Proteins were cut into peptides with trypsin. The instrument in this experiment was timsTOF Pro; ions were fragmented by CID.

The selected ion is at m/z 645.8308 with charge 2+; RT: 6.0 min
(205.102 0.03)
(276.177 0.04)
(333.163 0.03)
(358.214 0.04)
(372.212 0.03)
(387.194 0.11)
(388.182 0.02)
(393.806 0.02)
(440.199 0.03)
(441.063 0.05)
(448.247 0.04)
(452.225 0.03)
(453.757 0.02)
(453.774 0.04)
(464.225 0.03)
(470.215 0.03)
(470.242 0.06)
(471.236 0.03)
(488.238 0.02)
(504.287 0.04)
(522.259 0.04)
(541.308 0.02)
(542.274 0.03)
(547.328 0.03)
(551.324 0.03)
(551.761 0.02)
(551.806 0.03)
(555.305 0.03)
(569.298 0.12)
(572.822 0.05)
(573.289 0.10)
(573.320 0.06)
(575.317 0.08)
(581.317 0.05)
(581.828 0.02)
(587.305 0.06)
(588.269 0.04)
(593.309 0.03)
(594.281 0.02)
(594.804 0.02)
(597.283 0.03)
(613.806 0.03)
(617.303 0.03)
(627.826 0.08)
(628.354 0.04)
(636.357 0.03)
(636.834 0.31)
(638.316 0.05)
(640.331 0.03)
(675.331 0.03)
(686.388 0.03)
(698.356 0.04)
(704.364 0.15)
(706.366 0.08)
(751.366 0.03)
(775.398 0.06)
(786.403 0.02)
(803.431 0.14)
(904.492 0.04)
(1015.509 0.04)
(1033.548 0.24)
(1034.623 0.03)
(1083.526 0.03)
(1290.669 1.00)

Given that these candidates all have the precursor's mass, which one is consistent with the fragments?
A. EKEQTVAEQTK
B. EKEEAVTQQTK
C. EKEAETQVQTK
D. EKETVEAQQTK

Final answer: D, EKETVEAQQTK. Looking at matched b and y ions, we get 4 for A, 4 for B, 3 for C and 9 for D.

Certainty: high
Peak assignments:
358.214: y3-H2O
387.194: b3
488.238: b4
504.287: y4
522.259: b9(2+)
569.298: b5-H2O
575.317: y5
581.317: y10(2+)
587.305: b5
636.834: p-H2O(2+)
698.356: b6-H2O
704.364: y6
786.403: y7-NH3
803.431: y7
904.492: y8
1015.509: y9-H2O
1290.669: p